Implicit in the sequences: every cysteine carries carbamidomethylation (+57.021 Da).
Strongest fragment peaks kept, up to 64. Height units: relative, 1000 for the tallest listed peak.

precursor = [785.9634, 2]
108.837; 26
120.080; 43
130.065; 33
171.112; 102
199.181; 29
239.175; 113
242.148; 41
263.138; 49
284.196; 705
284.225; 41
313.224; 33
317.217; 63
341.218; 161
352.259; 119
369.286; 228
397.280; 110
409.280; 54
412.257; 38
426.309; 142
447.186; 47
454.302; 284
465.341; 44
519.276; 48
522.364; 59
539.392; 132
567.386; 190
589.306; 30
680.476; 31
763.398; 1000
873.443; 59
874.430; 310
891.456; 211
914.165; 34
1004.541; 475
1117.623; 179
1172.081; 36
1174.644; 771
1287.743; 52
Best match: LGLIGLLQPFSDGIK, probability 0.99
Molecular formula: C74H123N17O20
Calculated monoisotopic mass: 1569.9130 Da
Error: -0.5 ppm
Share of listed intensity explained: 88%
Bonds covered: 9 of 14
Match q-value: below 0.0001
Order not fixed by the main ion series: L1-G2, P9-F10, S11-D12, G13-K15
Annotated peaks: 120.080 is immonium F; 171.112 is b_2; 242.148 is internal LQ; 284.196 is b_3; 317.217 is y_3; 341.218 is internal GLIG; 369.286 is a_4; 397.280 is b_4; 412.257 is internal GLLQ; 426.309 is a_5; 447.186 is internal PFSD; 454.302 is b_5; 519.276 is y_5; 539.392 is a_6; 567.386 is b_6; 680.476 is b_7; 763.398 is y_7; 873.443 is y_8-H2O; 874.430 is y_8-NH3; 891.456 is y_8; 1004.541 is y_9; 1117.623 is y_10; 1174.644 is y_11

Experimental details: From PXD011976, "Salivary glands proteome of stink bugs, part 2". Source organism: Nezara viridula. Experimental condition: material: salivary glands; sex and stage: mature female; extract: soluble protein extract, trypsin digest. Protease used: trypsin. Instrument = Q Exactive Plus.